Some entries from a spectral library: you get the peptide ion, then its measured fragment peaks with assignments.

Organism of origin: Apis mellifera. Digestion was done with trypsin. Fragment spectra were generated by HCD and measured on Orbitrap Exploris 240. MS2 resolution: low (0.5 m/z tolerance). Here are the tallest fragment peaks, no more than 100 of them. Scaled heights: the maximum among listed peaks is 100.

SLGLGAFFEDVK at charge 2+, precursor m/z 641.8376
120.1 24 imm F
121.2 4
129.2 14 y1-18
130.2 13
136.2 14
143.2 20
147.2 16 y1
159.2 11
169.2 6
171.2 8
172.2 5
173.2 100 a2
174.2 20
175.2 11
183.2 5 b2-18
185.2 6
187.2 12
197.2 7
199.2 24
200.2 6
201.2 38 b2
202.2 8
213.2 9
215.2 14
217.2 4
225.2 4
227.2 13
228.2 10
229.2 7
230.2 4
231.2 5
233.2 5
235.2 6
240.2 5 b3-18
241.2 4
242.2 4
243.2 9
244.2 8
245.2 6
246.2 12 y2
247.3 6
258.2 44 b3
259.2 15
260.2 4
267.2 7
268.2 6
270.2 5
271.2 5
272.2 7
276.2 7
277.1 6
278.2 6
284.2 5
295.2 7
296.3 6
297.2 5
298.2 7
299.2 5
312.3 5
313.3 4
316.3 6
326.2 6
328.2 5
332.2 4
333.3 7
341.3 5
343.3 10 a4 or y3-18
344.3 6
348.2 5
356.2 4
361.2 11 y3
371.2 4 b4
382.2 4
392.2 8
393.3 7
395.3 5
397.2 5
410.3 5 b5-18
411.3 5
424.3 5
425.2 5
428.2 4
473.3 4 y4-17
490.3 7 y4
491.2 5
507.3 6
539.3 6
540.2 5
625.3 5
637.4 7 y5
638.4 10
784.5 9 y6
785.4 11
786.4 4
856.5 5
912.5 9 y8
913.5 27
914.6 14
1083.6 16
1084.6 8
Chance of being right: 0.99

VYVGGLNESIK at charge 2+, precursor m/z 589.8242
120.1 11
129.3 53 y1-18
130.2 17
136.2 85 imm Y
137.1 16
141.3 5
143.2 8
147.2 25 y1
157.1 6
158.2 5
166.2 4
171.2 6
173.2 20
175.3 12
183.2 7
185.2 8
187.2 5
198.2 5
199.2 12
200.2 6
201.2 79
202.1 11
209.2 6
212.2 4
215.2 15
216.2 13
217.1 7
226.1 14
227.2 8
229.2 11
230.2 5
234.2 35
234.9 8
235.2 100 a2
236.2 38
240.2 20
243.2 16 y2-17
244.2 22
245.2 5
249.1 8
258.2 27
259.2 8
260.3 4
261.2 5
263.2 49 b2
264.2 13
276.2 15
277.2 6
293.2 5
299.4 5
313.2 6
314.2 11
315.3 6
325.2 4
326.3 5
329.3 5 y3-18
343.2 21
344.2 6
345.2 6
347.3 19 y3
362.2 6 b3
371.3 11
391.3 5 a4
398.2 5
405.3 5
426.2 5
428.3 4
446.3 5
458.3 5
472.3 7
476.4 5
512.3 5
527.3 7
534.3 11
561.3 5
573.3 5 y5-17
581.3 5
605.3 8
641.4 6
697.4 39
698.4 11
708.5 11
718.4 6
734.3 8
760.5 8 y7
810.4 25
811.4 8
817.5 17 y8
818.6 35
819.6 14
833.5 6
916.6 8 y9
917.6 36
918.6 12
951.6 7
952.6 5
980.6 15
981.6 10
1067.6 24
1068.6 12
Chance of being right: 0.95